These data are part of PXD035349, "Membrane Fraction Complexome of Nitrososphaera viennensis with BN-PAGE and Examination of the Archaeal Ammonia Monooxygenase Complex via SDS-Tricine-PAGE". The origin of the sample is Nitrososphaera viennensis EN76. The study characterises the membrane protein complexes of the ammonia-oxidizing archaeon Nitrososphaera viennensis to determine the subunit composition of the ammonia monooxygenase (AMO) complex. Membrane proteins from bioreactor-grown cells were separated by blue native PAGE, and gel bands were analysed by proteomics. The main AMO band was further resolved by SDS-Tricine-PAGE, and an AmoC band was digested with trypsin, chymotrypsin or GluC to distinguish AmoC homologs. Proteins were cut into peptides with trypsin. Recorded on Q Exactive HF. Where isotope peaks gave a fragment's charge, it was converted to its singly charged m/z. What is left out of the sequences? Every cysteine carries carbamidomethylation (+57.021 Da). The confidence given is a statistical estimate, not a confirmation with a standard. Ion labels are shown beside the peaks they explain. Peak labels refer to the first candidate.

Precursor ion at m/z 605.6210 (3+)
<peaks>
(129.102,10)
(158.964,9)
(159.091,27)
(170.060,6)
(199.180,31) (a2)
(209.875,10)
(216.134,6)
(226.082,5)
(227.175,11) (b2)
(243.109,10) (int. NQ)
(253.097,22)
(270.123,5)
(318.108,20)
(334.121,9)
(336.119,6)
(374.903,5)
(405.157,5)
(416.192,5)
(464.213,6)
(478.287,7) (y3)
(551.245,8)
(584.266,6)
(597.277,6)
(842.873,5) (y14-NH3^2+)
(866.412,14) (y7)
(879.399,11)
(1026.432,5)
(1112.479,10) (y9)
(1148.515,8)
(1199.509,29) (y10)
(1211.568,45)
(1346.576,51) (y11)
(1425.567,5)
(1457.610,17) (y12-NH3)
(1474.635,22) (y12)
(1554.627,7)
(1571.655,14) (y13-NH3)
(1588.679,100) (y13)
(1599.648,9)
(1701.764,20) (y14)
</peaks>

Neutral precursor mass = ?
That works out to 1813.841 Da: (m/z − 1.00728) × 3.

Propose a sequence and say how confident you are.
LLNQFSMDESGDRFR (confidence 99%)

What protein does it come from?
Beta propeller domain containing protein (NVIE_002220, A0A060HML7), residues 471 to 485.

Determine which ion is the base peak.
The signal at m/z 1588.679 is annotated y13: the last 13 residues (NQFSMDESGDRFR), charge 1+.

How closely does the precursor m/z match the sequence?
By calculation the m/z is 605.6212, which means an error of -0.3 ppm.